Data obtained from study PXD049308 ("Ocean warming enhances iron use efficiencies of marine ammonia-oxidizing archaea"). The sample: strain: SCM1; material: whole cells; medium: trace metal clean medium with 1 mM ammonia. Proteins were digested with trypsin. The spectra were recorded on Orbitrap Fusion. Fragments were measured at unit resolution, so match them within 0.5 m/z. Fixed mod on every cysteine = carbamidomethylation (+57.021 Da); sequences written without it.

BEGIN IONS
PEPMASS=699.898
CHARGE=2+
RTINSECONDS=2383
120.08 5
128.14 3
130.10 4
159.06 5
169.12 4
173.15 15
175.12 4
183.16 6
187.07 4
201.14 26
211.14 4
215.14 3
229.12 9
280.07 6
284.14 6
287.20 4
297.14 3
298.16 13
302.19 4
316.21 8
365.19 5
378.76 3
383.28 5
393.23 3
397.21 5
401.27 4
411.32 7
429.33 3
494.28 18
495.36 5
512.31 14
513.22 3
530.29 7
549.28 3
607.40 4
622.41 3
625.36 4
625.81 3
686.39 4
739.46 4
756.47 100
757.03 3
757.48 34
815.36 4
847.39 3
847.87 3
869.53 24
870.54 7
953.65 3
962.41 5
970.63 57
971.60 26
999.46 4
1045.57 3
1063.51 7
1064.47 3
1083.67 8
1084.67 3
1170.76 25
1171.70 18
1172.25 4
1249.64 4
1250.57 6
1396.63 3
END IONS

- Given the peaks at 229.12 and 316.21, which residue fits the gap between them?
  The separation is 87.09, consistent with serine (S) at residue mass 87.03.

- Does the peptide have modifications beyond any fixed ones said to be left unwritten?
  No modification to report.

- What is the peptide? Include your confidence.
  EVSITIPEEILR 0.99

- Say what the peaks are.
  175.12 (y1), 201.14 (a2), 211.14 (b2-H2O), 229.12 (b2), 298.16 (b3-H2O), 316.21 (b3), 378.76 (y6++), 383.28 (y3-H2O), 411.32 (b4-H2O), 429.33 (b4), 512.31 (b5-H2O or y4-H2O), 625.36 (b6-H2O), 739.46 (y6-NH3), 756.47 (y6), 869.53 (y7 or b8), 953.65 (y8-NH3), 970.63 (y8), 971.60 (y8 M+1), 1170.76 (y10), 1171.70 (y10 M+1)

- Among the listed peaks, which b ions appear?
  b2, b3 and b4.

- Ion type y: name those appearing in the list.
  y1, y6, y8 and y10.

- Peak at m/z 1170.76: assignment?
  The ion y10 gives the peak at m/z 1170.76; it corresponds to the last 10 residues (SITIPEEILR), charge 1+.